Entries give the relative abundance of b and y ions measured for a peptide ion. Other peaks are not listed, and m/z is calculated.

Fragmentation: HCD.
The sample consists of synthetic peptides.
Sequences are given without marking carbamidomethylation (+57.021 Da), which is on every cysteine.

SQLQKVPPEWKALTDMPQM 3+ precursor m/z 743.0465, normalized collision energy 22
<pre>
> 150.058	18 (y1)
> 216.098	9 (b2)
> 278.117	6 (y2)
> 329.182	4 (b3)
> 375.170	67 (y3)
> 391.232	2 (b7++)
> 457.241	3 (b4)
> 504.280	2 (b9++)
> 506.210	6 (y4)
> 585.336	4 (b5)
> 661.367	3 (b11++)
> 684.404	35 (b6)
> 696.885	3 (b12++)
> 722.285	4 (y6)
> 753.427	13 (b13++)
> 772.368	5 (y13++)
> 781.457	2 (b7)
> 803.951	5 (b14++)
> 861.465	19 (b15++)
> 926.985	100 (b16++)
> 949.979	2 (y16++)
> 975.511	5 (b17++)
> 1006.521	5 (y17++)
> 1007.552	5 (b9)
> 1039.541	28 (b18++)
> 1193.631	2 (b10)
</pre>

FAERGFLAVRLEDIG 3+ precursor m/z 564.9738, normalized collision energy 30
<pre>
> 189.123	2 (y2)
> 574.322	2 (b10++)
> 695.385	4 (b12++)
> 708.346	3 (b6)
> 737.904	2 (y13++)
> 752.899	100 (b13++)
> 773.423	2 (y14++)
> 801.446	2 (y7)
> 809.441	4 (b14++)
> 821.430	2 (b7)
> 872.484	2 (y8)
</pre>

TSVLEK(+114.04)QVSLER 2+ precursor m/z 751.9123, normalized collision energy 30
<pre>
> 175.119	26 (y1)
> 189.087	24 (b2)
> 288.155	38 (b3)
> 304.162	19 (y2)
> 401.239	12 (b4)
> 417.246	18 (y3)
> 487.275	16 (y7++)
> 504.278	73 (y4)
> 530.282	5 (b5)
> 551.796	14 (y8++)
> 603.346	38 (y5)
> 608.338	48 (y9++)
> 657.872	31 (y10++)
> 701.388	6 (y11++)
> 731.405	72 (y6)
> 772.420	11 (b6)
> 900.479	5 (b7)
> 973.543	77 (y7)
> 999.547	10 (b8)
> 1102.585	100 (y8)
> 1215.669	63 (y9)
> 1314.738	7 (y10)
</pre>

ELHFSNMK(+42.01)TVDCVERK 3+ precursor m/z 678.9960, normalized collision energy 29
<pre>
> 147.113	8 (y1)
> 243.134	2 (b2)
> 303.214	19 (y2)
> 346.181	29 (y5++)
> 380.193	42 (b3)
> 403.695	18 (y6++)
> 432.257	14 (y3)
> 453.229	16 (y7++)
> 503.753	11 (y8++)
> 515.245	7 (b8++)
> 527.261	14 (b4)
> 531.325	15 (y4)
> 565.769	9 (b9++)
> 588.806	9 (y9++)
> 614.293	5 (b5)
> 654.326	7 (y10++)
> 691.356	45 (y5)
> 711.347	13 (y11++)
> 728.336	10 (b6)
> 754.863	33 (y12++)
> 806.383	100 (y6)
> 828.398	58 (y13++)
> 859.377	35 (b7)
> 896.927	24 (y14++)
> 905.451	51 (y7)
> 1006.499	76 (y8)
> 1029.482	12 (b8)
> 1130.530	5 (b9)
> 1176.604	9 (y9)
> 1344.625	2 (b11)
</pre>

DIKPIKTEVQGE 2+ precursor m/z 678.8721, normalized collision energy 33
<pre>
> 148.060	18 (y1)
> 205.082	23 (y2)
> 229.118	11 (b2)
> 333.140	17 (y3)
> 357.213	2 (b3)
> 398.750	2 (b7++)
> 432.209	3 (y4)
> 454.266	11 (b4)
> 463.271	5 (b8++)
> 500.769	8 (y9++)
> 512.805	3 (b9++)
> 564.817	20 (y10++)
> 567.350	10 (b5)
> 576.835	4 (b10++)
> 662.299	4 (y6)
> 695.445	4 (b6)
> 790.394	19 (y7)
> 903.478	5 (y8)
> 925.535	10 (b8)
> 1000.531	100 (y9)
> 1024.604	14 (b9)
> 1128.626	9 (y10)
> 1152.662	4 (b10)
</pre>